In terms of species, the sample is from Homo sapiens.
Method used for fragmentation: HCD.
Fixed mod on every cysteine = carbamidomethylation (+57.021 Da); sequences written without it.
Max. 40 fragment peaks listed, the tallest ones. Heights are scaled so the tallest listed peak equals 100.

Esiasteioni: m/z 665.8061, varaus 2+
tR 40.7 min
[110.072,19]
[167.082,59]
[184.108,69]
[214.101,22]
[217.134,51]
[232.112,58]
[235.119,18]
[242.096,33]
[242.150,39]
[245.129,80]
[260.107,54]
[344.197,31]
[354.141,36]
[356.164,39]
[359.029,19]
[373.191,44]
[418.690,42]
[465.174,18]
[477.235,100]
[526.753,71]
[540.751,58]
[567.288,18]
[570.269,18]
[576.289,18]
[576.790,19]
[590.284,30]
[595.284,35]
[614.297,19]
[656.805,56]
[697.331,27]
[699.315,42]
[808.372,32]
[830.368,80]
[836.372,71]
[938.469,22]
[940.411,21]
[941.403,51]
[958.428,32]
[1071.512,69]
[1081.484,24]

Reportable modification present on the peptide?
Yes. On the peptide: deamidation on N11.

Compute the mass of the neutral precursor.
(m/z − 1.00728) × 2 = 1329.598 Da.

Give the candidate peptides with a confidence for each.
  QMLQSEHPFVN(deam), 99%

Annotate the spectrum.
110.072 (immonium H); 217.134 (int. PF-CO); 232.112 (a2); 235.119 (int. HP); 242.096 (b2-H2O); 242.150 (int. LQ); 245.129 (int. PF); 260.107 (b2); 344.197 (int. PFV); 354.141 (int. SEH); 356.164 (b3-NH3); 373.191 (b3); 418.690 (b7-H2O²⁺); 477.235 (y4); 540.751 (b9-H2O²⁺); 570.269 (b5-H2O); 590.284 (b10-H2O²⁺); 614.297 (y5); 656.805 (prec-H2O²⁺); 699.315 (b6-H2O); 830.368 (y7); 836.372 (b7-H2O); 940.411 (y8-H2O); 941.403 (y8-NH3); 958.428 (y8); 1071.512 (y9); 1081.484 (b9-NH3)

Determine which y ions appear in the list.
y4, y5, y7, y8 and y9.

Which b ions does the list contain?
b2 and b3.